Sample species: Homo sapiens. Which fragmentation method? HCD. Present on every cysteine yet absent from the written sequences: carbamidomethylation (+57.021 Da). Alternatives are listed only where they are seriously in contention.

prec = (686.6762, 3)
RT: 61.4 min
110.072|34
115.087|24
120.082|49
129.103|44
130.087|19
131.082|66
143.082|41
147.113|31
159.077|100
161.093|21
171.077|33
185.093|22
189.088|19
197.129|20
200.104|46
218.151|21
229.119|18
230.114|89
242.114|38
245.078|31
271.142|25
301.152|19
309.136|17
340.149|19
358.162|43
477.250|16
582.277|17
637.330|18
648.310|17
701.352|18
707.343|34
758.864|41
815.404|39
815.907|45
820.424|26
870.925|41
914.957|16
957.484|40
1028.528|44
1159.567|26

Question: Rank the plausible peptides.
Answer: SAAAQLDELMAHLTEMQAK
Est. probability: 0.99

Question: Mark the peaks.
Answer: H immonium at 110.072; int(AA-CO) at 115.087; y1-H2O at 129.103; y1-NH3 at 130.087; a2 at 131.082; int(AA) at 143.082; y1 at 147.113; b2 at 159.077; int(AQ) at 200.104; y2 at 218.151; int(LD) at 229.119; b3 at 230.114; int(DE) at 245.078; int(AAQ) at 271.142; b4 at 301.152; int(LDE) at 358.162; y4 at 477.250; y12(2+) at 701.352; y6 at 707.343; y13(2+) at 758.864; y14(2+) at 815.404; y14(2+) isotope at 815.907; y7 at 820.424; y15-NH3(2+) at 870.925; y16(2+) at 914.957; y8 at 957.484; y9 at 1028.528; y10 at 1159.567

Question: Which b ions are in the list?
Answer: b2, b3 and b4.

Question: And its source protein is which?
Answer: Leupaxin (LPXN, O60711), residues 88 to 106.